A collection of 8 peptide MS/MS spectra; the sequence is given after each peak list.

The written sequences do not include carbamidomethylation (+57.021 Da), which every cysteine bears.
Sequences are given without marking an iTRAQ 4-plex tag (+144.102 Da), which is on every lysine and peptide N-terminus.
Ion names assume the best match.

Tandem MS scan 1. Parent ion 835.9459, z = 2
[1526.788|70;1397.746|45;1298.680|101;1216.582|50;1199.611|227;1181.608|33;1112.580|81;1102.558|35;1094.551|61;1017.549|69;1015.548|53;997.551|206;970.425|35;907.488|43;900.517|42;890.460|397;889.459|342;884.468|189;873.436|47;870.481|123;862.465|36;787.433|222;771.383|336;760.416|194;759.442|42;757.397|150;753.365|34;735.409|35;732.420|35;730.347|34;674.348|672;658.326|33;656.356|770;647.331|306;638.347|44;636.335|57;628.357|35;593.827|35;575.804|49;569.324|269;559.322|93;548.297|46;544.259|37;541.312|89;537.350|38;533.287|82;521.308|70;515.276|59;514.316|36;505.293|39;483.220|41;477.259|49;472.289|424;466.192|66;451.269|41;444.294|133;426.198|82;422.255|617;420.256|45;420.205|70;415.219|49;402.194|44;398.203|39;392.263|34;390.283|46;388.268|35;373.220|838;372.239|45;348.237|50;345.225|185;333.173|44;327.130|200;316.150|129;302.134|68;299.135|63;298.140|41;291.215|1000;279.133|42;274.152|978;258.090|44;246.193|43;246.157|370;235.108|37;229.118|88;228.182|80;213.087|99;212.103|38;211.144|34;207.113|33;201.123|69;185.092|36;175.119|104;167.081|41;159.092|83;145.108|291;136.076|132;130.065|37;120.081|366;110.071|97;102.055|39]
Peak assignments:
y1 +K	291.22
y2 +M	422.26
y3 +F	569.32
y4 +S	656.36
y5 +D	771.38
y6 +I	884.47
y7 +L	997.55
y8 +D	1112.58
y9 +S	1199.61
y10 +V	1298.68
y11 +V	1397.75
b1 +E	274.15
b2 +V	373.22
b3 +V	472.29
b4 +S	559.32
b5 +D	674.35
b6 +L	787.43
b7 +I	900.52
b8 +D	1015.55
y4-18	638.35
y5-18	753.37
y9-18	1181.61
b4-18	541.31
a1	246.16
a2	345.23
a3	444.29
a6	759.44
int DL-28	201.12
int SF-28	207.11
int DL	229.12
int SF	235.11
int SDL-18	298.14
int VSD	302.13
int SDL	316.15
int VSDL	415.22
imm(E)	102.06
imm(F)	120.08
intact tag	145.11
Likeliest peptide: EVVSDLIDSFMK [99%]
Molecular formula: C69[13C]6H123N15[15N]2O23S
Mass error: -4.1 ppm
Explained intensity: 67%
Protein match: A-kinase anchor protein 3 (Akap3, O88987)
Protein positions: 330-341
Residues the ladder does not order: none

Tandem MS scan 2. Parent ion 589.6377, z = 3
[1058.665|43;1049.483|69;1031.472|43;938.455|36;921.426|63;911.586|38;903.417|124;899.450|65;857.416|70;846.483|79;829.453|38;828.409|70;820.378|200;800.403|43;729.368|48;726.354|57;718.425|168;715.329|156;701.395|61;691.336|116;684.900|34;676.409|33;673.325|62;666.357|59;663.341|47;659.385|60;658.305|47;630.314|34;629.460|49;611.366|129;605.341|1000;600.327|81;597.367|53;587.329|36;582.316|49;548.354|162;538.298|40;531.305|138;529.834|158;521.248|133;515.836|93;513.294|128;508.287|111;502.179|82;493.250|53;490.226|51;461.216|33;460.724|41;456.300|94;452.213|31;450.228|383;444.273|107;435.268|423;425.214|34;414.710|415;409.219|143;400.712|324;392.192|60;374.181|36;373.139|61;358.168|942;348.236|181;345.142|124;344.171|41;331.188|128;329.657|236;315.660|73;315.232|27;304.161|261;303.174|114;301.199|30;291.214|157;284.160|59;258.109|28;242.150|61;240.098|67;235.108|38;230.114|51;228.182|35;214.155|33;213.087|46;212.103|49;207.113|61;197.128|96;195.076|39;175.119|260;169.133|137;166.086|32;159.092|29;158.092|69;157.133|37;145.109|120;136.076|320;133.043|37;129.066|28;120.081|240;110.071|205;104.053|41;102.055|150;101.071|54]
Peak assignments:
y1 +R	175.12
y3 +SF	409.22
y4 +V	508.29
y5 +P	605.34
y5^2	303.17
y6 +L	718.43
y7 +Q	846.48
b1 +W	331.19
b2 +L	444.27
b3 +S	531.31
b4 +C	691.34
b5 +E	820.38
b6 +T	921.43
b7 +Q	1049.48
y1-17	158.09
y3-17	392.19
y5-18	587.33
y6-17	701.40
y7-17	829.45
b3-18	513.29
b4-18	673.33
b6-18	903.42
b7-18	1031.47
a4	663.34
int PVS	284.16
imm(Q)	101.07
imm(E)	102.06
imm(F)	120.08
imm(C(cam))	133.04
imm(W)	159.09
intact tag	145.11
Likeliest peptide: WLSCETQLPVSFR [99%]
Molecular formula: C77[13C]3H123N20[15N]O22S
Mass error: -1.7 ppm
Explained intensity: 35%
Protein match: U5 small nuclear ribonucleoprotein 200 kDa helicase (Snrnp200, Q6P4T2)
Protein positions: 1275-1287
Residues the ladder does not order: S11-F12

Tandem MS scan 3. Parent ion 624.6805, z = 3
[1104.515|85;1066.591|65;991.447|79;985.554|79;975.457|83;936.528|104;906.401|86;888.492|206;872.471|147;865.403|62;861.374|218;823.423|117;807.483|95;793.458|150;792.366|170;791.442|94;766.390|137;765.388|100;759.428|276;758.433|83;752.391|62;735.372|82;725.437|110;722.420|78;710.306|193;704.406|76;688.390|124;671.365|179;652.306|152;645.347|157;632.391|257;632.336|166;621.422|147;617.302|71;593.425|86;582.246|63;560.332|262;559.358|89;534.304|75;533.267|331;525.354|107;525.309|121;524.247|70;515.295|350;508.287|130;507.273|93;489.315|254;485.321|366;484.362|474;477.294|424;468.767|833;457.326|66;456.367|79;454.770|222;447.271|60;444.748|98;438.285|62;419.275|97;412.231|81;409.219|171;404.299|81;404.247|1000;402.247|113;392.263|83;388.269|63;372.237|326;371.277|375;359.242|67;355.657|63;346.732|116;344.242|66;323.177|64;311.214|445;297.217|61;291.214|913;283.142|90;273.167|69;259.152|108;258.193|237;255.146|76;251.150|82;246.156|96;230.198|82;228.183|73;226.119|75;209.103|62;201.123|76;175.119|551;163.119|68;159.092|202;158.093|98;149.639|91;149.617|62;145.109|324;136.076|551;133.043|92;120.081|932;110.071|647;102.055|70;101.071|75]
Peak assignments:
y1 +K	291.21
y2 +W	477.29
y4 +QM[Oxidation]	752.39
y5 +A	823.42
b1 +L	258.19
b2 +I	371.28
b3 +I	484.36
b4 +H	621.42
b4^2	311.21
b5^2 +A	346.73
b6 +D	807.48
b6^2	404.25
b7 +E	936.53
b7^2	468.77
b8^2 +L	525.31
y3-64	560.33
y4-64	688.39
y5-64	759.43
y9-18^2	617.30
a1	230.20
a3	456.37
a4	593.43
imm(Q)	101.07
imm(E)	102.06
imm(H)	110.07
imm(W)	159.09
intact tag	145.11
Likeliest peptide: LIIHADELAQM[Oxidation]WK [99%]
Molecular formula: C80[13C]6H138N20[15N]2O22S
Mass error: -1.2 ppm
Explained intensity: 43%
Protein match: Ropporin-1 (Ropn1, Q9ESG2)
Protein positions: 83-95
Residues the ladder does not order: Q10-M11

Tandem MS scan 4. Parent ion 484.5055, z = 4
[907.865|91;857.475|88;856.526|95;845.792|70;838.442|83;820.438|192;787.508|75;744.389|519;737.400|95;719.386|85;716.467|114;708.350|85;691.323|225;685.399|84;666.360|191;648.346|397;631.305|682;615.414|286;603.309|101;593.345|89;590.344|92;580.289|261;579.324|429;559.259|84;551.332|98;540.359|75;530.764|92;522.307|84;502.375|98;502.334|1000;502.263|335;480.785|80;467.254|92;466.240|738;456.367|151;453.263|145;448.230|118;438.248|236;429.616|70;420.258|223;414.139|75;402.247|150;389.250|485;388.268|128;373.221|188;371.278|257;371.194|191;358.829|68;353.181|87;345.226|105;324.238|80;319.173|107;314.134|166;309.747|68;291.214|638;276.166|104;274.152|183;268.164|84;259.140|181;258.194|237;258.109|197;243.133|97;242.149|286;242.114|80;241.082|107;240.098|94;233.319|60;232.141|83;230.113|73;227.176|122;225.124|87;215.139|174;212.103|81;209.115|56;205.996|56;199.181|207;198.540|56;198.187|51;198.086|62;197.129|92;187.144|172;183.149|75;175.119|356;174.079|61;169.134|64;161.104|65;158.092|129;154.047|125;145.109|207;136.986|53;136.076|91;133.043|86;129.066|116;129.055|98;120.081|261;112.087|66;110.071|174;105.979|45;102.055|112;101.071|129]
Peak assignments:
y1 +K	291.21
y2 +E	420.26
y3 +C	580.29
y4 +Q	708.35
b1 +E	274.15
b2 +V	373.22
b3 +E	502.26
b4 +E	631.31
b5 +L	744.39
b6 +L	857.48
y2-18	402.25
y4-17	691.32
y7-18^2	530.76
a2	345.23
a4	603.31
int LQE-18	353.18
int LQE	371.19
imm(Q)	101.07
imm(E)	102.06
imm(C(cam))	133.04
intact tag	145.11
Likeliest peptide: EVEELLQEIQCEK [99%]
Molecular formula: C77[13C]6H139N19[15N]2O29S
Mass error: +1.0 ppm
Explained intensity: 29%
Residues the ladder does not order: Q7-I9

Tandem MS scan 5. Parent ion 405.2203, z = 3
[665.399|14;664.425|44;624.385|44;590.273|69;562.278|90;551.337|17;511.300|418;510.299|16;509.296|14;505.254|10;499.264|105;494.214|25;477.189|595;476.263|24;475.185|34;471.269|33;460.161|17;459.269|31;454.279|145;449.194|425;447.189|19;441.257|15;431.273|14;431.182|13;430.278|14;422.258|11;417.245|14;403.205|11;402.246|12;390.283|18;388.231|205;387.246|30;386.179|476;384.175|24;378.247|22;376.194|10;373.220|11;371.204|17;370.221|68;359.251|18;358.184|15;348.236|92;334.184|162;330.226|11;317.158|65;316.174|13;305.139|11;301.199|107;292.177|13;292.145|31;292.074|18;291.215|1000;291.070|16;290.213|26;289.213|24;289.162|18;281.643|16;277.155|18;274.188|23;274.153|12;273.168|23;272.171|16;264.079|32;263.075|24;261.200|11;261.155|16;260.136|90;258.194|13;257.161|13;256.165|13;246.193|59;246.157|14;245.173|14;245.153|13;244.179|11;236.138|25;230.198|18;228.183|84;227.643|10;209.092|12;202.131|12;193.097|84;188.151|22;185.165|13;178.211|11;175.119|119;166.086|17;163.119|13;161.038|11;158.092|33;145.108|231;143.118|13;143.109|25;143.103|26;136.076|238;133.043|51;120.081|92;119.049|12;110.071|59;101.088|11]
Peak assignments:
y1 +K	291.22
y2 +Y	454.28
y2^2	227.64
y3 +G	511.30
y4 +L	624.39
b1 +D	260.14
b2 +G	317.16
b3 +C	477.19
b4 +I	590.27
y1-17	274.19
a2	289.16
a3	449.19
a4	562.28
imm(C(cam))	133.04
imm(Y)	136.08
intact tag	145.11
Likeliest peptide: DGCILGYK [99%]
Molecular formula: C48[13C]6H88N12[15N]2O15S
Mass error: -2.1 ppm
Explained intensity: 54%
Protein match: Sortilin (Sort1, Q6PHU5)
Protein positions: 630-637
Residues the ladder does not order: none

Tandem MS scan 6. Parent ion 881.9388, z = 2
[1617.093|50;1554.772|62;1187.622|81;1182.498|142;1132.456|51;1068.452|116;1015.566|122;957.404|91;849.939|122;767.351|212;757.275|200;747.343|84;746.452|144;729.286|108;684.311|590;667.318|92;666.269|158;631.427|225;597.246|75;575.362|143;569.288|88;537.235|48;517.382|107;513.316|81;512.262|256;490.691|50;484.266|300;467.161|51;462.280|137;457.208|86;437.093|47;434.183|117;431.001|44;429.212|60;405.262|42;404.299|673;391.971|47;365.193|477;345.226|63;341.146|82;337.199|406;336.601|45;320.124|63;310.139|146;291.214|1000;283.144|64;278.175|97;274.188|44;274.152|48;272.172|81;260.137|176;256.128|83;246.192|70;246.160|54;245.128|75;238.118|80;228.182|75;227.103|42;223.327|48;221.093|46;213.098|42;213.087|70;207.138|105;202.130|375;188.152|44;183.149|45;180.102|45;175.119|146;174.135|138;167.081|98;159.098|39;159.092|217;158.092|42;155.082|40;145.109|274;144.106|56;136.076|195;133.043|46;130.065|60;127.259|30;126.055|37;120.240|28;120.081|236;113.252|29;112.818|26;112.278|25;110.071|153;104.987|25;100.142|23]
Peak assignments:
y1 +K	291.21
y2 +L	404.30
y3 +I	517.38
y4 +N	631.43
y5 +D	746.45
b1 +G	202.13
b2 +Y	365.19
b3 +F	512.26
b4 +G	569.29
b5 +D	684.31
b8 +M[Oxidation]WD	1132.46
y1-17	274.19
y7-64	1015.57
y9-64	1187.62
b6-64	767.35
b8-64	1068.45
b9-64	1182.50
a1	174.14
a2	337.20
a3	484.27
parent-64^2	849.94
int FGD	320.12
int FGDM[Oxidation]	467.16
imm(F)	120.08
imm(Y)	136.08
imm(W)	159.09
intact tag	145.11
Likeliest peptide: GYFGDM[Oxidation]WDNILK [99%]
Molecular formula: C76[13C]6H119N17[15N]2O22S
Mass error: -0.5 ppm
Explained intensity: 60%
Protein match: Fatty-acid amide hydrolase 1 (Faah, O08914)
Protein positions: 525-536
Residues the ladder does not order: M6-W7

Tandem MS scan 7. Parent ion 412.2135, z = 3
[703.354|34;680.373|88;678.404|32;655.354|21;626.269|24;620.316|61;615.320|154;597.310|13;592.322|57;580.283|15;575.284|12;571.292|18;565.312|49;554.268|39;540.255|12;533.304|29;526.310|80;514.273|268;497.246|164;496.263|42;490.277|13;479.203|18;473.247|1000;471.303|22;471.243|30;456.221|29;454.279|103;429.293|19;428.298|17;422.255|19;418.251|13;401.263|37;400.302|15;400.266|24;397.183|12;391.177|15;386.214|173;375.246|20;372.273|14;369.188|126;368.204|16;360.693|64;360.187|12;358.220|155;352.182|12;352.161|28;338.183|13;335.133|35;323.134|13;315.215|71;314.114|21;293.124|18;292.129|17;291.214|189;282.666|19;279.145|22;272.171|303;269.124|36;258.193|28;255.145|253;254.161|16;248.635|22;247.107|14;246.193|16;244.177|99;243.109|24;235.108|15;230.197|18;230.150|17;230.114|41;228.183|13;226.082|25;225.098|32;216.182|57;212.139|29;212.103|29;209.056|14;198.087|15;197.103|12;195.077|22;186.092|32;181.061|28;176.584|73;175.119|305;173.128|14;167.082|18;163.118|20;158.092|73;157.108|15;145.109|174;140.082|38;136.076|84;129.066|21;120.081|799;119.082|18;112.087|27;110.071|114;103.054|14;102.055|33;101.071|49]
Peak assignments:
y1 +R	175.12
y2 +P	272.17
y3 +N	386.21
y4 +Q	514.27
y5 +T	615.32
b1 +V	244.18
b2 +N	358.22
b3 +D	473.25
b4 +F	620.32
y1-18	157.11
y1-17	158.09
y2-18	254.16
y2-17	255.15
y3-18	368.20
y3-17	369.19
y4-18	496.26
y4-17	497.25
y5-18	597.31
b3-17	456.22
b5-18	703.35
a1	216.18
a4	592.32
int NP	212.10
int TQ	230.11
int QN	243.11
imm(Q)	101.07
imm(R-17)	112.09
imm(F)	120.08
intact tag	145.11
Likeliest peptide: VNDFTQNPR [99%]
Molecular formula: C50[13C]3H83N16[15N]O17
Mass error: -3.0 ppm
Explained intensity: 68%
Protein match: Ropporin-1 (Ropn1, Q9ESG2)
Protein positions: 200-208
Residues the ladder does not order: none

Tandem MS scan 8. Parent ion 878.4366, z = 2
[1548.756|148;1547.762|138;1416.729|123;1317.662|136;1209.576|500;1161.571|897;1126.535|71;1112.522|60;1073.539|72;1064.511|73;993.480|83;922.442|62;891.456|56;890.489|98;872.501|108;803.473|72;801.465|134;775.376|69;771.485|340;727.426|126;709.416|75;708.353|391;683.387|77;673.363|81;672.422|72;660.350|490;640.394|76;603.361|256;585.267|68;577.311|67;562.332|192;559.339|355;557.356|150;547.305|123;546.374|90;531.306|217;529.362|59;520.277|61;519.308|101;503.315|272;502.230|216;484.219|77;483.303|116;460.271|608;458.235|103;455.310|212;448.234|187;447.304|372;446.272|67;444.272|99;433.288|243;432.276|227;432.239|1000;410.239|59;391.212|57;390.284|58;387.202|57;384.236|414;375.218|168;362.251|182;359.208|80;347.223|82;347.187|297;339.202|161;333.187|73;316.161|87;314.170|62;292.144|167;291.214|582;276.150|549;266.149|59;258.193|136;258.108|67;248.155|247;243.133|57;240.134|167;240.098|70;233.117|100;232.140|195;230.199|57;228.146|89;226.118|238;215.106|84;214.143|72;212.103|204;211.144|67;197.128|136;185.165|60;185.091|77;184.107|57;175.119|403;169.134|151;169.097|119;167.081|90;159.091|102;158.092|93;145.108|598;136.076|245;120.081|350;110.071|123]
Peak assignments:
y1 +R	175.12
y2 +G	232.14
y3 +T	333.19
y4 +L	446.27
y5 +M	577.31
y6 +M	708.35
y10	1112.52
y11 +P	1209.58
b1 +M[Oxidation]	292.14
b2 +V	391.21
b3 +G	448.23
b4 +V	547.31
y1-17	158.09
y3-17	316.16
b3-64	384.24
b4-64	483.30
a4	519.31
int PAA	240.13
int VPAA	339.20
int PAAF	387.20
int PAAFD	502.23
imm(F)	120.08
intact tag	145.11
Likeliest peptide: M[Oxidation]VGVPAAFDMMLTGR [99%]
Molecular formula: C73[13C]3H126N19[15N]O21S3
Mass error: -3.0 ppm
Explained intensity: 26%
Protein match: Trifunctional enzyme subunit alpha, mitochondrial (Hadha, Q8BMS1)
Protein positions: 191-205
Residues the ladder does not order: A6-D9

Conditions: The biological source of the sample is Mus musculus. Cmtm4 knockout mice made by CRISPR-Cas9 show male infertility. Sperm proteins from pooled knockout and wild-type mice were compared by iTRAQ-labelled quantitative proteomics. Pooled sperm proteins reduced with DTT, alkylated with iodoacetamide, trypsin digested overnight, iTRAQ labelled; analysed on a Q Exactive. Recorded for this sample: material: sperm; itraq mix: Cmtm4 knockout and wild type. The peptides result from digestion with trypsin. Spectra were acquired on Q Exactive.